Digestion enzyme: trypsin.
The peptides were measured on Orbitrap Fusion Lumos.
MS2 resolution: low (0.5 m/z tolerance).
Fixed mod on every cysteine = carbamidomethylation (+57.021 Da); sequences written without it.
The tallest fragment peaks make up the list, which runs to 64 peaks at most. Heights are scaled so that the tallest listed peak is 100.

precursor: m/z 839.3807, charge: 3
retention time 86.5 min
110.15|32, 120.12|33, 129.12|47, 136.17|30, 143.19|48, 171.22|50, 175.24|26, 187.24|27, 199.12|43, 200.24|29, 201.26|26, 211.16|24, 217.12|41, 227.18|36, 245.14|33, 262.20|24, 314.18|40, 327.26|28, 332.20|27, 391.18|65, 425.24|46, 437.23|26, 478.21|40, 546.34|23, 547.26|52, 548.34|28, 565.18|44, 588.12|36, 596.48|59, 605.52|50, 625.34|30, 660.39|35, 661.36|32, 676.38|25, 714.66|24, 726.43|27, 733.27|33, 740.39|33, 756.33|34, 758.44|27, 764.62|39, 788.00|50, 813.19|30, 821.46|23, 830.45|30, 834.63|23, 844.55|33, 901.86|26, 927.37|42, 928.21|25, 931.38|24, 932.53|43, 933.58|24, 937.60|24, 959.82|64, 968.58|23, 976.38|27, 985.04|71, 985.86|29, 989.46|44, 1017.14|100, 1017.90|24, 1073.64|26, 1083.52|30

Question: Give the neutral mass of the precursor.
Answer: 2515.120 Da, which is the difference m/z − 1.00728 multiplied by 3.

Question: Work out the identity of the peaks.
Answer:
* 391.18 = y3
* 478.21 = y4
* 625.34 = y5
* 740.39 = y6
* 968.58 = y8
* 1083.52 = y9
* 764.62 = y13++
* 976.38 = y18++
* 437.23 = b4
* 565.18 = b5
* 733.27 = b7
* 989.46 = b10
* 129.12 = y1-H2O
* 937.60 = b18-H2O++
* 120.12 = immonium F
* 136.17 = immonium Y

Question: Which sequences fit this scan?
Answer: YSGEQPAGAQPFSLDDLDFSPM(+15.99)K (0.99)